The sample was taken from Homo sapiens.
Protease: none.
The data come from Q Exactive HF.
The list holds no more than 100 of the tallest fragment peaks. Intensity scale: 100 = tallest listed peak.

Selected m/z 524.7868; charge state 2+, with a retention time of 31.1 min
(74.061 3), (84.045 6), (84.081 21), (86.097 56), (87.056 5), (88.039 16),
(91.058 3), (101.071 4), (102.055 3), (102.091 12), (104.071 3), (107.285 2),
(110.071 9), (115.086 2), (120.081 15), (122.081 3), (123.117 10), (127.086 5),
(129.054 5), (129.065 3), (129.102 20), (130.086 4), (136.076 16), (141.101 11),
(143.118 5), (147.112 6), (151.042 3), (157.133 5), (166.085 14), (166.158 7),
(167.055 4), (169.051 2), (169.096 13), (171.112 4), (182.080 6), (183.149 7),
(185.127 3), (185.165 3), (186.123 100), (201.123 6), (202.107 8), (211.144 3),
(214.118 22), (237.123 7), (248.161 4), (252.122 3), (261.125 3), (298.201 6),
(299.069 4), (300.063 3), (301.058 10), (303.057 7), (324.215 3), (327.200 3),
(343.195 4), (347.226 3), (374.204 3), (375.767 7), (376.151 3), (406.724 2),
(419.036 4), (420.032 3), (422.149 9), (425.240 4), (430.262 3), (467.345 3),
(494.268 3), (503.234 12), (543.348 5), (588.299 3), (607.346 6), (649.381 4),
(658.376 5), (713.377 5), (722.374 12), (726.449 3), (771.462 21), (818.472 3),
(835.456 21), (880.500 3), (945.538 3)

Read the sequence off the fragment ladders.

The precursor at m/z 524.7868 with charge 2+ has a neutral mass of 1047.559 Da.

Take water plus a proton (19.018) as the start and read the y series from the C-terminus:
y1 147.112: +128.094 = K
y2 248.161: +101.049 = T
y3 347.226: +99.065 = V
y4 494.268: +147.042 = M(+15.99)
y5 607.346: +113.078 = L/I
y6 722.374: +115.028 = D
y7 835.456: +113.082 = L/I
How far from the last y ion to MH+? 213.11 = maybe G + R, or N + V; order not shown

b series, reading in from the N-terminus, initial value a proton (1.007):
b2 214.118: +213.111 = maybe G + R, or N + V; order not shown
b3 327.200: +113.082 = L/I

Sequence with mass gaps: (213.111 Da)LDLM[+15.9949]VTK. Leu and Ile weigh the same, so both are written L.

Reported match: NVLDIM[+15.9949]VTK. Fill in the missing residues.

213.111: NV, 213.111 by calculation
Peptide mass: 1047.563 Da (calculated).

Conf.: 99%
Identified fragments:
y1: 147.112
y2: 248.161
y3: 347.226
y4: 494.268
y5: 607.346
y6: 722.374
y7: 835.456
b2: 214.118
b3: 327.200
y1-18: 129.102
y1-17: 130.086
y4-64: 430.262
y5-64: 543.348
y6-64: 658.376
y7-64: 771.462
a1: 87.056
a2: 186.123
int(DIM[+15.9949]): 376.151
Imm-T: 74.061
Imm-K-17: 84.081
Imm-L/I: 86.097
Imm-D: 88.039